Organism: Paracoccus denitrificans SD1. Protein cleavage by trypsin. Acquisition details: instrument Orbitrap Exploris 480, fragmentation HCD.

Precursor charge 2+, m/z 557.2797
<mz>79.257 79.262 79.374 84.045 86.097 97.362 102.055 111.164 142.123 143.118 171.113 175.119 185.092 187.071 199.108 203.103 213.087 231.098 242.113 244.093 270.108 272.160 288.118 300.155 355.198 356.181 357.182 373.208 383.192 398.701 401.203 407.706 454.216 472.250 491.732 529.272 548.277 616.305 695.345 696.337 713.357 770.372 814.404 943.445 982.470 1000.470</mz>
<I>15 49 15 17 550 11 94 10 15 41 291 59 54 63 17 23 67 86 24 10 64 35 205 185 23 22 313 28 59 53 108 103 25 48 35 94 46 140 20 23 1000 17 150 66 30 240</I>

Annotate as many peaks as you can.
175.119 = y1, 472.250 = y4, 529.272 = y5, 616.305 = y6, 713.357 = y7, 357.182 = y7++, 814.404 = y8, 407.706 = y8++, 943.445 = y9, 1000.470 = y10, 171.113 = b2, 300.155 = b3, 401.203 = b4, 695.345 = y7-H2O, 696.337 = y7-NH3, 398.701 = y8-H2O++, 491.732 = y10-H2O++, 383.192 = b4-H2O, 143.118 = a2, 272.160 = a3, 373.208 = a4, 548.277 = precursor-H2O++, 185.092 = PS internal, 187.071 = GE internal, 199.108 = TP internal, 203.103 = ET-CO internal, 213.087 = ET-H2O internal, 231.098 = ET internal, 242.113 = PSG internal, 270.108 = GET-H2O internal, 288.118 = GET internal, 84.045 = imm E-H2O, 86.097 = imm L/I, 102.055 = imm E

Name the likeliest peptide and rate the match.
1. IGETPSGPAER | very high, 99%

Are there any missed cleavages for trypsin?
No missed cleavages.

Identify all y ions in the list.
y1, y4, y5, y6, y7, y8, y9 and y10.